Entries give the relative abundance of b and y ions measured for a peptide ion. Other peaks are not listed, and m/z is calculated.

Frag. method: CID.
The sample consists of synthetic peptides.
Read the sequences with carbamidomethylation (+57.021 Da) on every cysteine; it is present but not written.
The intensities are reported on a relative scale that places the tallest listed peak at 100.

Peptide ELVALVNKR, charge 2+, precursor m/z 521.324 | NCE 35
175.1190 <13> y1
243.1339 <34> b2
303.2139 <6> y2
315.2083 <10> y5^2
342.2024 <17> b3
350.7269 <25> y6^2
400.2610 <68> y7^2
413.2395 <12> b4
417.2568 <35> y3
456.8031 <23> y8^2
516.3253 <48> y4
526.3235 <3> b5
625.3920 <4> b6
629.4093 <52> y5
700.4464 <100> y6
739.4349 <2> b7
799.5148 <37> y7
867.5298 <4> b8

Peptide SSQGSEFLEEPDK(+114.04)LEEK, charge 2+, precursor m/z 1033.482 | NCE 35
360.1514 <1> b4
405.1980 <3> y3
518.2820 <8> y4
576.2260 <2> b6
672.3381 <2> y10^2
723.2944 <5> b7
760.4199 <22> y5
836.3785 <8> b8
853.9096 <3> y13^2
875.4469 <4> y6
882.4203 <17> y14^2
946.4496 <5> y15^2
960.4289 <4> b16^2
965.4211 <11> b9
972.4996 <100> y7
989.9656 <3> y16^2
1094.4636 <18> b10
1101.5422 <52> y8
1230.5848 <53> y9
1306.5433 <4> b12
1343.6689 <32> y10
1490.7373 <24> y11
1548.6813 <6> b13
1619.7799 <4> y12
1661.7654 <5> b14
1706.8119 <2> y13
1763.8334 <3> y14
1790.8079 <5> b15
1919.8505 <1> b16

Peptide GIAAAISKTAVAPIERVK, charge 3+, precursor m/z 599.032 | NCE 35
242.1499 <6> b3
313.1870 <4> b4
356.7213 <6> b8^2
371.2345 <39> y6^2
384.2242 <7> b5
402.2823 <4> y3
406.7531 <14> y7^2
407.2451 <9> b9^2
442.7636 <4> b10^2
456.2873 <4> y8^2
491.8058 <2> y9^2
492.2979 <10> b11^2
497.3082 <7> b6
527.8164 <9> b12^2
531.3250 <20> y4
542.3297 <67> y10^2
576.3428 <2> b13^2
606.3771 <4> y11^2
632.8848 <2> b14^2
644.4090 <9> y5
649.8932 <28> y12^2
697.4061 <3> b15^2
706.4352 <41> y13^2
712.4352 <8> b8
741.4617 <100> y6
775.4567 <5> b16^2
777.4723 <45> y15^2
812.4988 <66> y7
813.4828 <72> b9
824.9908 <6> b17^2
884.5200 <15> b10
911.5673 <5> y8
982.6044 <1> y9
983.5884 <12> b11
1054.6255 <13> b12
1083.6521 <1> y10

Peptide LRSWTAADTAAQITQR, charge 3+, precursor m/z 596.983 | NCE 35
175.1190 <5> y1
270.1924 <2> b2
303.1775 <28> y2
323.1876 <6> y5^2
357.2245 <1> b3
358.7061 <14> y6^2
393.7165 <2> b7^2
394.2247 <5> y7^2
404.2252 <86> y3
444.7485 <5> y8^2
451.2299 <6> b8^2
501.7538 <37> b9^2
517.3093 <48> y4
537.2723 <37> b10^2
537.7805 <33> y10^2
543.3038 <3> b4
572.7909 <28> b11^2
573.2991 <17> y11^2
623.8229 <1> y12^2
636.8202 <30> b12^2
644.3515 <3> b5
645.3679 <47> y5
693.3622 <100> b13^2
715.3886 <8> b6
716.4050 <73> y6
743.8860 <64> b14^2
760.3786 <1> y14^2
786.4257 <12> b7
787.4421 <18> y7
807.9153 <53> b15^2
838.4291 <1> y15^2
888.4897 <4> y8
901.4526 <6> b8
1002.5003 <4> b9
1003.5167 <5> y9
1073.5375 <7> b10
1074.5538 <4> y10
1144.5746 <3> b11
1145.5909 <2> y11

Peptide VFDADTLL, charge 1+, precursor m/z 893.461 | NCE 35
362.1711 <2> b3
433.2082 <2> b4
461.2606 <2> y4
532.2977 <2> y5
548.2351 <12> b5
647.3246 <6> y6
649.2828 <18> b6
762.3668 <100> b7

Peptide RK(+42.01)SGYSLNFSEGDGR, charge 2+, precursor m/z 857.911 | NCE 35
327.2139 <2> b2
384.1696 <2> y7^2
404.1888 <11> y4
414.2459 <2> b3
471.2674 <3> b4
474.7485 <2> b8^2
497.7331 <1> y9^2
533.2314 <2> y5
541.2491 <1> y10^2
548.2827 <2> b9^2
620.2634 <1> y6
622.7808 <1> y11^2
634.3307 <3> b5
651.2914 <2> y12^2
684.8307 <1> b12^2
694.8075 <2> y13^2
721.3628 <6> b6
742.3442 <1> b13^2
767.3318 <4> y7
770.8550 <4> b14^2
779.8602 <4> y14^2
834.4468 <11> b7
881.3748 <2> y8
948.4897 <9> b8
994.4589 <3> y9
1081.4908 <3> y10
1095.5582 <7> b9
1182.5902 <6> b10
1244.5542 <1> y11
1301.5757 <5> y12
1311.6328 <33> b11
1368.6543 <5> b12
1388.6077 <5> y13
1483.6812 <100> b13
1540.7026 <5> b14
1558.7133 <11> y14

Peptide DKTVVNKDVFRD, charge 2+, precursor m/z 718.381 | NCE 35
244.1292 <20> b2
290.1459 <13> y2
437.2143 <7> y3
444.2453 <20> b4
496.7616 <7> y8^2
536.2827 <27> y4
596.8196 <33> y10^2
651.3097 <47> y5
660.8671 <100> y11^2
779.4046 <7> y6
893.4476 <33> y7
900.4785 <13> b8
992.5160 <33> y8
1091.5844 <13> y9
1192.6321 <13> y10

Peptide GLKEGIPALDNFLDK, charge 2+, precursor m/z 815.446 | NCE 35
299.2078 <1> b3
375.2238 <1> y3
428.2504 <16> b4
468.2453 <1> y8^2
485.2718 <2> b5
522.2922 <1> y4
598.3559 <33> b6
636.3351 <9> y5
666.3457 <1> y12^2
684.8797 <2> b13^2
695.4086 <1> b7
730.3932 <20> y13^2
742.3932 <3> b14^2
751.3621 <6> y6
766.4457 <3> b8
786.9352 <6> y14^2
864.4462 <4> y7
879.5298 <2> b9
935.4833 <3> y8
994.5568 <6> b10
1032.5360 <100> y9
1145.6201 <4> y10
1202.6416 <17> y11
1331.6842 <8> y12
1368.7522 <2> b13
1483.7792 <3> b14

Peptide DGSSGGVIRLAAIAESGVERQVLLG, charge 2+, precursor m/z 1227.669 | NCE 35
685.4355 <10> y6
963.5056 <6> b20^2
970.5680 <4> y9
997.5915 <2> y19^2
1013.5374 <4> b11
1027.5349 <4> b21^2
1054.6129 <6> y21^2
1057.6000 <23> y10
1084.5746 <4> b12
1133.6111 <8> b23^2
1141.6450 <4> y23^2
1170.1558 <100> y24^2
1186.6426 <2> y11
1190.1532 <8> b24^2
1197.6586 <8> b13
1257.6797 <6> y12
1268.6957 <4> b14
1370.7638 <4> y13
1397.7383 <12> b15
1441.8009 <4> y14
1512.8380 <4> y15
1625.9221 <4> y16
1769.9028 <4> b19

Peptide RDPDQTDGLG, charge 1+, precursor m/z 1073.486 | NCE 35
484.2150 <29> b4
612.2736 <3> b5
713.3213 <1> b6
802.3577 <4> y8
828.3483 <100> b7
885.3697 <3> b8
998.4537 <8> b9

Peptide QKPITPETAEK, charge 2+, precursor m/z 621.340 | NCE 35
257.1608 <8> b2
337.6714 <2> y6^2
444.7373 <1> y8^2
448.2402 <4> y4
467.2976 <2> b4
493.2637 <2> y9^2
548.2877 <39> b10^2
557.3112 <6> y10^2
568.3453 <2> b5
674.3356 <25> y6
775.3832 <10> y7
794.4407 <2> b7
888.4673 <3> y8
985.5201 <100> y9
1095.5681 <3> b10
1113.6150 <4> y10

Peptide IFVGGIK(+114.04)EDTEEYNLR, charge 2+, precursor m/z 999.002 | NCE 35
288.2030 <3> y2
360.2282 <4> b3
402.2459 <9> y3
417.2496 <4> b4
474.2711 <9> b5
479.7715 <3> b8^2
520.2382 <3> y8^2
537.2849 <3> b9^2
565.3093 <26> y4
584.7595 <5> y9^2
587.3552 <11> b6
587.8088 <7> b10^2
652.3301 <5> b11^2
694.3519 <42> y5
705.8284 <27> y10^2
716.8514 <5> b12^2
762.3704 <12> y11^2
790.8812 <11> y12^2
798.3831 <3> b13^2
819.3919 <63> y13^2
823.3945 <21> y6
829.4930 <25> b7
855.4045 <1> b14^2
868.9261 <67> y14^2
911.9465 <8> b15^2
924.4421 <45> y7
942.4603 <40> y15^2
958.5356 <36> b8
1039.4691 <41> y8
1073.5626 <16> b9
1168.5117 <100> y9
1174.6102 <3> b10
1303.6528 <11> b11
1410.6495 <71> y10
1432.6954 <10> b12
1523.7336 <7> y11
1580.7551 <10> y12
1595.7588 <8> b13
1637.7766 <22> y13
1709.8018 <9> b14
1736.8450 <3> y14
1822.8857 <12> b15

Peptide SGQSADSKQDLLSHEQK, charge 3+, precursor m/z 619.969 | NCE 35
273.1194 <5> b3
275.1714 <7> y2
314.6561 <2> y5^2
360.1514 <4> b4
371.1981 <2> y6^2
404.2140 <3> y3
427.7402 <12> y7^2
431.1885 <3> b5
485.2536 <2> y8^2
502.7176 <7> b10^2
541.2729 <8> y4
546.2155 <4> b6
549.2829 <2> y9^2
559.2596 <3> b11^2
613.3304 <2> y10^2
628.3049 <20> y5
656.8464 <22> y11^2
659.3177 <2> b13^2
714.3599 <26> y12^2
727.8472 <2> b14^2
741.3890 <24> y6
749.8784 <35> y13^2
761.3424 <3> b8
792.3685 <32> b15^2
793.3945 <100> y14^2
854.4730 <5> y7
856.3977 <15> b16^2
857.4238 <9> y15^2
885.9345 <5> y16^2
969.5000 <3> y8
1004.4279 <10> b10
1117.5120 <3> b11
1230.5961 <1> b12

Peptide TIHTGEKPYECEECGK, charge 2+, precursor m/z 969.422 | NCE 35
352.1979 <5> b3
364.1649 <9> y3
453.2456 <6> b4
493.2075 <7> y4
510.2671 <1> b5
537.6970 <4> y8^2
586.2233 <3> y9^2
622.2501 <4> y5
639.3097 <19> b6
650.2708 <8> y10^2
743.3029 <5> y12^2
767.4046 <29> b7
782.2808 <22> y6
787.8432 <7> b13^2
793.8267 <8> y13^2
862.3561 <100> y14^2
864.4574 <4> b8
867.8585 <9> b14^2
896.3693 <8> b15^2
911.3234 <12> y7
918.8982 <5> y15^2
1027.5208 <7> b9
1074.3867 <5> y8
1156.5634 <16> b10
1171.4395 <97> y9
1299.5344 <35> y10
1316.5940 <7> b11
1428.5770 <7> y11
1445.6366 <12> b12
1485.5985 <31> y12
1574.6792 <17> b13
1586.6461 <27> y13
1723.7051 <3> y14
1734.7098 <3> b14